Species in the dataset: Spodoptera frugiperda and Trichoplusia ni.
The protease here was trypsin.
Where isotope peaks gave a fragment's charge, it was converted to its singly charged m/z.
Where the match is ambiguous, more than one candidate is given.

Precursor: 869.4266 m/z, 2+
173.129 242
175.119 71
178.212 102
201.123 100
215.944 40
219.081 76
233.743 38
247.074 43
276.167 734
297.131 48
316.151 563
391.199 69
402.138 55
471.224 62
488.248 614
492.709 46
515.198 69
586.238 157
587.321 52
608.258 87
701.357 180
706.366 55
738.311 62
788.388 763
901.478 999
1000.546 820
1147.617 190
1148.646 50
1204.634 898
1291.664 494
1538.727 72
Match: SLDMSGFVLSNVPDTR
Estimated confidence: very high, 99%
Alternative assignments: -
Modifications: none
Chemical formula: C74H120N20O26S
Cleavages seen: 14 of 15
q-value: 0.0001
Fragment annotation: {"901.478": "y_8", "1204.634": "y_11", "1000.546": "y_9", "788.388": "y_7", "276.167": "y_2", "488.248": "y_4", "316.151": "b_3", "1291.664": "y_12", "173.129": "a_2", "1147.617": "y_10", "701.357": "y_6", "201.123": "b_2", "219.081": "internal-MS", "175.119": "y_1", "391.199": "y_3", "738.311": "b_7", "471.224": "y_4-NH3", "587.321": "y_5", "247.074": "internal-DM"}